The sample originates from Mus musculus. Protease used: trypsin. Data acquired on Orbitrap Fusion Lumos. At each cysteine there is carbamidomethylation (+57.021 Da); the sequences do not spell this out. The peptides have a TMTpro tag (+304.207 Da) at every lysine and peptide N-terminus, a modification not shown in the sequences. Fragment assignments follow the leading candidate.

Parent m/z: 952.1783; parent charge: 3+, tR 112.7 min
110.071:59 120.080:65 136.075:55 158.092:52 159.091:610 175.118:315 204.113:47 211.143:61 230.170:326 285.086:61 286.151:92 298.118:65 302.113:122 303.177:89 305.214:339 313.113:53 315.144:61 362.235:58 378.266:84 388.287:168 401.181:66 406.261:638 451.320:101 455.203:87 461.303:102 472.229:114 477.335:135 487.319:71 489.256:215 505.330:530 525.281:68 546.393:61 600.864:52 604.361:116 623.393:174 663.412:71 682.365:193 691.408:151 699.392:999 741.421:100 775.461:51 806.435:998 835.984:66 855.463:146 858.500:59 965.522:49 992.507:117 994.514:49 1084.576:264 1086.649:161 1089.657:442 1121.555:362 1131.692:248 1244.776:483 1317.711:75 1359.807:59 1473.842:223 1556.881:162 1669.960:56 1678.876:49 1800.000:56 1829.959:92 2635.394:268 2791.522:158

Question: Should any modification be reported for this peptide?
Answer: Yes, the peptide bears oxidation on M8.

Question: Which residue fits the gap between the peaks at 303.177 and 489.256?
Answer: That is a gap of 186.079, so it matches tryptophan (W) (residue mass 186.079).

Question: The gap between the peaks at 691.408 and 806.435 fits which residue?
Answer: They sit 115.027 apart, and that matches aspartate (D) (residue mass 115.027).

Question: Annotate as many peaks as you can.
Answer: 175.118 [y1 +R], 303.177 [y2 +Q], 489.256 [y3 +W], 699.392 [y5 +PI], 1131.692 [y6 +K], 1244.776 [y7 +I], 1359.807 [y8 +D], 1473.842 [y9 +N], 406.261 [b1 +T], 505.330 [b2 +V], 691.408 [b3 +W], 806.435 [b4 +D], 992.507 [b5 +W], 1121.555 [b6 +E], 158.092 [y1-NH3], 286.151 [y2-NH3], 472.229 [y3-NH3], 682.365 [y5-NH3], 1556.881 [y10-CH4SO], 1669.960 [y11-CH4SO], 487.319 [b2-H2O], 378.266 [a1], 477.335 [a2], 663.412 [a3], 211.143 [PI internal], 302.113 [WD internal], 315.144 [WQ internal], 401.181 [VWD internal], 525.281 [PIWQ internal], 546.393 [IK internal], 775.461 [NDIK internal], 159.091 [imm W], 305.214 [tag ion]

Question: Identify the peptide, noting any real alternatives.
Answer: TVWDWELM[Oxidation]NDIKPIWQR, 99%

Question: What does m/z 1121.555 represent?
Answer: m/z 1121.555 is b6: the first 6 residues (TVWDWE), charge 1+.